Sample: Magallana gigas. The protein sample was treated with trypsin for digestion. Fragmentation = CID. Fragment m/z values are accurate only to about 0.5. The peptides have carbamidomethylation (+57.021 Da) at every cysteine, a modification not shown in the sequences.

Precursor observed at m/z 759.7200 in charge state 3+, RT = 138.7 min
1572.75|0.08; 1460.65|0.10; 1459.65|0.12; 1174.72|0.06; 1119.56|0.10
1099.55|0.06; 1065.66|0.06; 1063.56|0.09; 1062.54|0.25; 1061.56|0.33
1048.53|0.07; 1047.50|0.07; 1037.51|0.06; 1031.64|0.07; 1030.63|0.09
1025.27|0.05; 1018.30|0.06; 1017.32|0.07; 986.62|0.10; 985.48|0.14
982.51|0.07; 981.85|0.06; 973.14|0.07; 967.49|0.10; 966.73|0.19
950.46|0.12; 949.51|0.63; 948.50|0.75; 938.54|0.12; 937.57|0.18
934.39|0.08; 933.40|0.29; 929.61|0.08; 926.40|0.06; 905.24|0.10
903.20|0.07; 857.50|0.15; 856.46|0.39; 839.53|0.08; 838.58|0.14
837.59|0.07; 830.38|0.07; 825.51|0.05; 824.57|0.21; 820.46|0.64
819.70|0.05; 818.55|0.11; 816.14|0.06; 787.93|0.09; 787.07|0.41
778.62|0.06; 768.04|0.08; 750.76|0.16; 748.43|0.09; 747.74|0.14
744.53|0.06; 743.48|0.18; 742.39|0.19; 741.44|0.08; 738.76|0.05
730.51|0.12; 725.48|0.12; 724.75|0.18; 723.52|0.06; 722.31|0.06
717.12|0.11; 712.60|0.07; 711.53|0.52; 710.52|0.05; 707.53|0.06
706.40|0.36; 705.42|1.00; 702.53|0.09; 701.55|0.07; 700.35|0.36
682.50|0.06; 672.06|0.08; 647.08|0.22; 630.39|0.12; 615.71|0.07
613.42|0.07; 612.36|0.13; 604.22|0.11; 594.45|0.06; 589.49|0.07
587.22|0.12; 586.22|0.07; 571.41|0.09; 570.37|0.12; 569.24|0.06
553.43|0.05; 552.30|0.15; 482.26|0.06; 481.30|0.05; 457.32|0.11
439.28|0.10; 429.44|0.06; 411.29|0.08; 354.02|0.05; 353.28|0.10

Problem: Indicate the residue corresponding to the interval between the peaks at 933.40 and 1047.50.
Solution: Between the peaks lies a gap of 114.10, matching asparagine (N), for which the residue mass is 114.04.

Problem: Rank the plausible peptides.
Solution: SAGVDSILIENMNDLPYVQAK
Match confidence: 99%
Also possible: none close

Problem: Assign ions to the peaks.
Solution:
* 705.42 = y6
* 711.53 = y12(2+)
* 787.07 = b15(2+)
* 856.46 = b9
* 706.40 = y6 iso1
* 933.40 = y8
* 647.08 = y11(2+)
* 824.57 = y14(2+)
* 966.73 = b18(2+)
* 857.50 = b9 iso1
* 985.48 = b10
* 612.36 = b7-H2O
* 730.51 = b14(2+)
* 1459.65 = b14
* 630.39 = b7
* 818.55 = y7
* 353.28 = y6(2+)
* 986.62 = b10 iso1
* 1460.65 = b14 iso1
* 702.53 = y12-H2O(2+)
* 1030.63 = b19(2+)
* 934.39 = y8 iso1
* 768.04 = y13(2+)
* 1572.75 = b15
* 613.42 = b7-H2O iso1
* 615.71 = b12(2+)
* 1047.50 = y9
* 1099.55 = b11
* 819.70 = y7 iso1

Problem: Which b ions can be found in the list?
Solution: b7, b9, b10, b11, b12, b14, b15, b18 and b19.

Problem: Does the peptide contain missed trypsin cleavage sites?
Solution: No missed cleavages.

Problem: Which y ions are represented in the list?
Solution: y6, y7, y8, y9, y11, y12, y13 and y14.

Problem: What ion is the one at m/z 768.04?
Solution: m/z 768.04, ion y13(2+), the last 13 residues (IENMNDLPYVQAK), charge 2+.